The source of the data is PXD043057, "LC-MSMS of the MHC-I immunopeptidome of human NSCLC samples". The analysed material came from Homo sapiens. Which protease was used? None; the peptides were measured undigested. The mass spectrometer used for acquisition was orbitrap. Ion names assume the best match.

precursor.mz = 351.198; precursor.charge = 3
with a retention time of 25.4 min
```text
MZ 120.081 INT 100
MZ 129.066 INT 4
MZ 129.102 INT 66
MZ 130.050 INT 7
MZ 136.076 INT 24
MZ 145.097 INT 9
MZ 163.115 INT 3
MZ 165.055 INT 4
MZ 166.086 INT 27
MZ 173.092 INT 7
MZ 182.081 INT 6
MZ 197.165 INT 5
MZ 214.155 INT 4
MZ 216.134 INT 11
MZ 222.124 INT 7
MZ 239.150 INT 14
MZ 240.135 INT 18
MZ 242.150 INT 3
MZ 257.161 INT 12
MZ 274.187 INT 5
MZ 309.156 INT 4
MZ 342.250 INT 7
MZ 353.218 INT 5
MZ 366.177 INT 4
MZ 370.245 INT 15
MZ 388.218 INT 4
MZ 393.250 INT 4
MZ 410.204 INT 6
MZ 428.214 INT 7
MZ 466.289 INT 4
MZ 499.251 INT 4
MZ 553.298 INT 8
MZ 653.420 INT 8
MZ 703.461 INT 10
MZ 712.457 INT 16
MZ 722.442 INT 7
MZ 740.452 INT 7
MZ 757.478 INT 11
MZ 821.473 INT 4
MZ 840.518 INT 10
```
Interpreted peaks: 166.086 (y(1)), 553.298 (y(5)), 257.161 (b(2)), 370.245 (b(3)), 239.150 (b(2)-H2O), 240.135 (b(2)-NH3), 120.081 (b(2)-H2O^2), 353.218 (b(3)-NH3), 342.250 (a(3)), 145.097 (internal-TA-CO), 173.092 (internal-TA), 214.155 (internal-QI-CO), 216.134 (internal-SK), 242.150 (internal-QI), 388.218 (internal-SKTA)
Proposed peptides:
  KQIESKTAF: very strong
Modified residues: none
Calculated mass: 1050.5710 Da
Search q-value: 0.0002
From protein: Thioredoxin (TXN, P10599)
Position in protein: 3-11